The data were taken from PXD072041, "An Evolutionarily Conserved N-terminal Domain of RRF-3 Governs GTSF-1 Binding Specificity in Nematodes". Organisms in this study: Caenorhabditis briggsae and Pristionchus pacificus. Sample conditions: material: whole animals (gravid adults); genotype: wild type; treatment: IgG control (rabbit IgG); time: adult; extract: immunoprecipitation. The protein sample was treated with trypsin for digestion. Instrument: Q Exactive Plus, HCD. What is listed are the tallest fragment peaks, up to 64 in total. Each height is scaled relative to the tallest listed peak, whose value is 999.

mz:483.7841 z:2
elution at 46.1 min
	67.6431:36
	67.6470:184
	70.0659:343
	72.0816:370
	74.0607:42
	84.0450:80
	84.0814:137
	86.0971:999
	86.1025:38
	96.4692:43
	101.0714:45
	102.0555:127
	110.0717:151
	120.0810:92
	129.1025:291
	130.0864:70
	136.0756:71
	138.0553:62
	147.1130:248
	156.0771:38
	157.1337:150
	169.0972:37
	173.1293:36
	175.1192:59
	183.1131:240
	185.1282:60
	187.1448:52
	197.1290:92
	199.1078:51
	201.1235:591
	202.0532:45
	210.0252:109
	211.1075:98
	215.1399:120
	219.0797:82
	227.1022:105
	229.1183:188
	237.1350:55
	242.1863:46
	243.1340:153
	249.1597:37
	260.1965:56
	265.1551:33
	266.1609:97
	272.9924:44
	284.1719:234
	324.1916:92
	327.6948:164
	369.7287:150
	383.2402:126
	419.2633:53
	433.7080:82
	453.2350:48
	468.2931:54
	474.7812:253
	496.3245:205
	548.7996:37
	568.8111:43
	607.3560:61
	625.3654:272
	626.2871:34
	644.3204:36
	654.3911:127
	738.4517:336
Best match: EVLEIVHK
ID confidence: firm, 99%
Mods: none
Formula: C44H75N11O13
Calculated mass: 965.5546 Da
Precursor error: -1.0 ppm
Matched intensity: 66%
Measured neutral mass: 965.554 Da
Annotated peaks:
	67.6431:36 (?)
	67.6470:184 (?)
	70.0659:343 (?)
	72.0816:370 (imm. V)
	74.0607:42 (?)
	84.0450:80 (imm. E-18)
	84.0814:137 (imm. K-17)
	86.0971:999 (imm. L/I)
	86.1025:38 (?)
	96.4692:43 (?)
	101.0714:45 (?)
	102.0555:127 (a1)
	110.0717:151 (imm. H)
	120.0810:92 (?)
	129.1025:291 (y1-18)
	130.0864:70 (y1-17)
	136.0756:71 (?)
	138.0553:62 (?)
	147.1130:248 (y1)
	156.0771:38 (?)
	157.1337:150 (?)
	169.0972:37 (?)
	173.1293:36 (?)
	175.1192:59 (?)
	183.1131:240 (?)
	185.1282:60 (?)
	187.1448:52 (?)
	197.1290:92 (?)
	199.1078:51 (?)
	201.1235:591 (a2)
	202.0532:45 (?)
	210.0252:109 (?)
	211.1075:98 (b2-18)
	215.1399:120 (internal LE-28)
	219.0797:82 (?)
	227.1022:105 (?)
	229.1183:188 (b2)
	237.1350:55 (internal VH)
	242.1863:46 (?)
	243.1340:153 (internal LE)
	249.1597:37 (?)
	260.1965:56 (?)
	265.1551:33 (?)
	266.1609:97 (y2-18)
	272.9924:44 (?)
	284.1719:234 (y2)
	324.1916:92 (b3-18)
	327.6948:164 (?)
	369.7287:150 (y6^2+)
	383.2402:126 (y3)
	419.2633:53 (y7^2+)
	433.7080:82 (?)
	453.2350:48 (b4-18)
	468.2931:54 (?)
	474.7812:253 (precursor-18^2+)
	496.3245:205 (y4)
	548.7996:37 (?)
	568.8111:43 (?)
	607.3560:61 (y5-18)
	625.3654:272 (y5)
	626.2871:34 (?)
	644.3204:36 (?)
	654.3911:127 (?)
	738.4517:336 (y6)